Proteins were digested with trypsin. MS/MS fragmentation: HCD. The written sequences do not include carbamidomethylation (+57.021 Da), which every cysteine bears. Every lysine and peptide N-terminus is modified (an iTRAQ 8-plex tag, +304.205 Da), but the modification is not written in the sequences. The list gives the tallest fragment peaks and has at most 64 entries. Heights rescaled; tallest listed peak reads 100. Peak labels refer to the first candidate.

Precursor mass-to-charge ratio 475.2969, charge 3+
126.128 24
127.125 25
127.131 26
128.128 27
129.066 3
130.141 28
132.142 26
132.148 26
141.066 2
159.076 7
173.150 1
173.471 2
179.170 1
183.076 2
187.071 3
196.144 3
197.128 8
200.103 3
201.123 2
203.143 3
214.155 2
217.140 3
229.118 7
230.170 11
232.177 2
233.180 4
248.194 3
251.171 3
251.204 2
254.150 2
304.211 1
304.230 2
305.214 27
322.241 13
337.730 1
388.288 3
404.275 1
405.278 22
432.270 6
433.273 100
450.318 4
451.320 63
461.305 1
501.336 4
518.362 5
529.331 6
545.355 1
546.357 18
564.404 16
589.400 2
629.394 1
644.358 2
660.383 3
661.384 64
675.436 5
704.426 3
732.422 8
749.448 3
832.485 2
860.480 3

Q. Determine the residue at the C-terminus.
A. Residue: lysine (K).

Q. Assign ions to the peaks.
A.
ion	m/z
internal DA-CO	159.08
internal DA	187.07
internal AQ	200.10
internal LD-CO	201.12
internal LD	229.12
tag ion	305.21
a1	405.28
b1	433.27
y1	451.32
a2	518.36
b2-NH3	529.33
b2	546.36
y2	564.40
b3-NH3	644.36
b3	661.38
y3-NH3	675.44
a4	704.43
b4	732.42
a5	832.49
b5	860.48

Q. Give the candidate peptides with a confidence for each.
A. QLDAQIK, probability 99%

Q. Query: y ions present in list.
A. y1 and y2.